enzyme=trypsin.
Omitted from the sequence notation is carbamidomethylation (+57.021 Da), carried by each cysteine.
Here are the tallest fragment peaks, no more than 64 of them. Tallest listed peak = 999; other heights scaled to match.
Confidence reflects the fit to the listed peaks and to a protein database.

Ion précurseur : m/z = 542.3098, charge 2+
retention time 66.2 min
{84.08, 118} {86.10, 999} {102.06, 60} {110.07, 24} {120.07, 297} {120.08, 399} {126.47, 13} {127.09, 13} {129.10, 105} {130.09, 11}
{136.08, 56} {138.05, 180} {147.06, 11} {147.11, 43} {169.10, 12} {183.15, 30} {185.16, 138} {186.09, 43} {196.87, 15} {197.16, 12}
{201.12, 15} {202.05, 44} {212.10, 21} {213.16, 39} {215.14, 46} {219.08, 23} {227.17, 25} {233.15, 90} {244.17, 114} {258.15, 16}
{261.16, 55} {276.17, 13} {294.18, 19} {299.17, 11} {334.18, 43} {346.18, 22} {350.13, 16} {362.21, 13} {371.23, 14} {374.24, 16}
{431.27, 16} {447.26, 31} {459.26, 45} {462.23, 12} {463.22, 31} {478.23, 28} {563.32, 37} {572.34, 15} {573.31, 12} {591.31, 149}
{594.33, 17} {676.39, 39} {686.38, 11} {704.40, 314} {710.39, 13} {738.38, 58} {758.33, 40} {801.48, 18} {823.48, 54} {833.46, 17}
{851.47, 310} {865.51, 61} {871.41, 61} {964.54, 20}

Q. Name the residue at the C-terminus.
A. That is threonine (T).

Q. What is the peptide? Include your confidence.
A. KEGYILFIT, 0.99

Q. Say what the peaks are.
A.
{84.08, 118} [imm K-NH3] {86.10, 999} [imm L/I] {102.06, 60} [y1-H2O] {110.07, 24} [?] {120.07, 297} [y1] {120.08, 399} [imm F] {126.47, 13} [?] {127.09, 13} [?] {129.10, 105} [?] {130.09, 11} [?]
{136.08, 56} [imm Y] {138.05, 180} [?] {147.06, 11} [?] {147.11, 43} [?] {169.10, 12} [?] {183.15, 30} [?] {185.16, 138} [?] {186.09, 43} [?] {196.87, 15} [?] {197.16, 12} [?]
{201.12, 15} [?] {202.05, 44} [?] {212.10, 21} [?] {213.16, 39} [?] {215.14, 46} [y2-H2O] {219.08, 23} [?] {227.17, 25} [internal-IL] {233.15, 90} [y2] {244.17, 114} [?] {258.15, 16} [b2]
{261.16, 55} [internal-LF] {276.17, 13} [?] {294.18, 19} [?] {299.17, 11} [?] {334.18, 43} [internal-GYI] {346.18, 22} [?] {350.13, 16} [internal-EGY] {362.21, 13} [y3-H2O] {371.23, 14} [?] {374.24, 16} [internal-ILF]
{431.27, 16} [?] {447.26, 31} [internal-GYIL] {459.26, 45} [?] {462.23, 12} [?] {463.22, 31} [internal-EGYI] {478.23, 28} [b4] {563.32, 37} [a5] {572.34, 15} [?] {573.31, 12} [b5-H2O] {591.31, 149} [b5]
{594.33, 17} [?] {676.39, 39} [?] {686.38, 11} [b6-H2O] {704.40, 314} [b6] {710.39, 13} [?] {738.38, 58} [?] {758.33, 40} [?] {801.48, 18} [?] {823.48, 54} [a7] {833.46, 17} [b7-H2O]
{851.47, 310} [b7] {865.51, 61} [?] {871.41, 61} [?] {964.54, 20} [b8]